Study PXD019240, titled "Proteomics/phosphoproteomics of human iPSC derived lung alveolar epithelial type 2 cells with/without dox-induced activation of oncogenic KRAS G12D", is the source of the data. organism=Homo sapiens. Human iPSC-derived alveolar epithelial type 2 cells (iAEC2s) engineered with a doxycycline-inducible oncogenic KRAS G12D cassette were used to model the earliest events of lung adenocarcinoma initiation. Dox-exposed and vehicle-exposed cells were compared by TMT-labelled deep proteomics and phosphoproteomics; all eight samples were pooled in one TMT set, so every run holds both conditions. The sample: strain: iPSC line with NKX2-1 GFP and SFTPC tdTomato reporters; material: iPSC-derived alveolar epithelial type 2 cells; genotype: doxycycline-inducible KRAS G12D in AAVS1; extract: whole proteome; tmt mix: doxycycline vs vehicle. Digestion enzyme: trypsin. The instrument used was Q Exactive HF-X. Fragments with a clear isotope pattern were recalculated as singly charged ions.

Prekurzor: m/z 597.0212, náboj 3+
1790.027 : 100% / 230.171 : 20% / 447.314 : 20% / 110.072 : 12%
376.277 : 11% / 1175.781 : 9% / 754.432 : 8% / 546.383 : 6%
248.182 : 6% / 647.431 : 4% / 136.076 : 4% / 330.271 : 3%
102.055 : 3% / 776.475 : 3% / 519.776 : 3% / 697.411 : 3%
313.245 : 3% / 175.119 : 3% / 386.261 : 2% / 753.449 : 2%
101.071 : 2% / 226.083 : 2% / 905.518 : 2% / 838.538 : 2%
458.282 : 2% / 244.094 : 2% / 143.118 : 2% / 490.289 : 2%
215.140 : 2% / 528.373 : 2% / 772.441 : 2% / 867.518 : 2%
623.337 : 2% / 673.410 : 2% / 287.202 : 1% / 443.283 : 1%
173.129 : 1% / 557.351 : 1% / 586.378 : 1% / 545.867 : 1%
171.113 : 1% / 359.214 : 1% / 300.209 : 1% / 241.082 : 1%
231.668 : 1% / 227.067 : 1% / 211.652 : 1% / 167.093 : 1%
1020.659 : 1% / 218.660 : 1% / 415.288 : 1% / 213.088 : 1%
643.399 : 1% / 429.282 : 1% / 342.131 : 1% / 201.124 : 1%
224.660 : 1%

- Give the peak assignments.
  376.28 = y1; 447.31 = y2; 546.38 = y3; 647.43 = y4; 776.48 = y5; 905.52 = y6; 244.09 = b2; 528.37 = y3-H2O; 226.08 = b2-H2O; 227.07 = b2-NH3; 697.41 = b4-NH3; 753.45 = b5-H2O; 754.43 = b5-NH3; 867.52 = b6-NH3; 101.07 = a1; 586.38 = internal DLK[TMT6plex]; 643.40 = internal DLK[TMT6plex]G; 102.06 = E immonium; 230.17 = tag ion

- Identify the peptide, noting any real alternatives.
  QDLK[TMT6plex]GLEETVAK[TMT6plex]
Est. probability: 99%

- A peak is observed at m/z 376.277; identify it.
  At m/z 376.277: y1, corresponding to the last residue (K), charge 1+.

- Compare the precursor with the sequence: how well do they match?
  Calculated m/z: 597.0206; error: +1.1 ppm.